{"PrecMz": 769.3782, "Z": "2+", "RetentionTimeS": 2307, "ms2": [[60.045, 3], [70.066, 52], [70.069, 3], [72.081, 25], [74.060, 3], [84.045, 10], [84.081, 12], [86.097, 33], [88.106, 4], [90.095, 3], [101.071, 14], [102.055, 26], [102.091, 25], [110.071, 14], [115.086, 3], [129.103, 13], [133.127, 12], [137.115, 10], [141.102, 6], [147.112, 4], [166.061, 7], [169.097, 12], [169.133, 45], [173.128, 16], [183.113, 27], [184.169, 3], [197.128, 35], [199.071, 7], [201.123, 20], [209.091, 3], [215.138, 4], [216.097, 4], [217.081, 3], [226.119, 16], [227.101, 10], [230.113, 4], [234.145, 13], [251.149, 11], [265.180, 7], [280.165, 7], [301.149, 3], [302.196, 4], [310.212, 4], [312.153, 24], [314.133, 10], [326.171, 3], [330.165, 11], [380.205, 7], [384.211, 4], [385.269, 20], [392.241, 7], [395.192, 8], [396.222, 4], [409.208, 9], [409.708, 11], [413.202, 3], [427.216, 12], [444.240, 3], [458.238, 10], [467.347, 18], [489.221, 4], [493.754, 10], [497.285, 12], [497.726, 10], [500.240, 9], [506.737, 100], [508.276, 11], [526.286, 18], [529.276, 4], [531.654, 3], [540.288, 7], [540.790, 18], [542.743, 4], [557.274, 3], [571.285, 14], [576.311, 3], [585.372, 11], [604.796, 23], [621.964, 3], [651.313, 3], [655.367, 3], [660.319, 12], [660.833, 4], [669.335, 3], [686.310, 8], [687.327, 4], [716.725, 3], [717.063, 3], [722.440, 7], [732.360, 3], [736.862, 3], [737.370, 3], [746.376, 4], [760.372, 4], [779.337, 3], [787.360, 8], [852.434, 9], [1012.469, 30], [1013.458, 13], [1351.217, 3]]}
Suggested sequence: LSEPVPQTN[+0.9840]AHESK, firm
PTMs: deamidation on N9 | Matched intensity: 67% | Protein match: 1-phosphatidylinositol 4,5-bisphosphate phosphodiesterase gamma-1 (PLCG1, P19174) | Protein's organism: Homo sapiens | Observed mass: 1536.742 Da | Order not shown by the fragments: L1-S2, P6-Q7, H11-E12
Peak annotations: 60.045 S immonium; 70.066 P immonium; 72.081 V immonium; 74.060 T immonium; 84.045 E-H2O immonium; 84.081 K-NH3 immonium; 86.097 L/I immonium; 101.071 Q immonium; 102.055 E immonium; 110.071 H immonium; 129.103 y1-H2O; 147.112 y1; 169.133 internal-PV-CO; 173.128 a2; 183.113 b2-H2O; 197.128 internal-PV; 199.071 internal-SE-H2O; 201.123 b2; 209.091 internal-EP-H2O; 217.081 internal-SE; 226.119 internal-PQ; 227.101 internal-EP; 230.113 internal-QT; 234.145 y2; 312.153 b3-H2O; 314.133 internal-SEP; 326.171 internal-EPV; 330.165 b3; 409.208 b4-H2O; 413.202 internal-SEPV; 427.216 b4; 497.726 y9-H2O^2; 500.240 y4; 506.737 y9^2; 508.276 b5-H2O; 526.286 b5; 571.285 y5; 604.796 y11^2; 660.319 y12-H2O^2; 686.310 y6; 687.327 b13-H2O^2; 760.372 parent-H2O^2; 787.360 y7; 852.434 b8; 1012.469 y9

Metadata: The sample material stems from Homo sapiens. Recorded for this sample: strain: U2OS; material: cells; extract: cytosolic fraction; method: SILAC labelling, Q Exactive. The peptides result from digestion with trypsin. Fragmentation = HCD.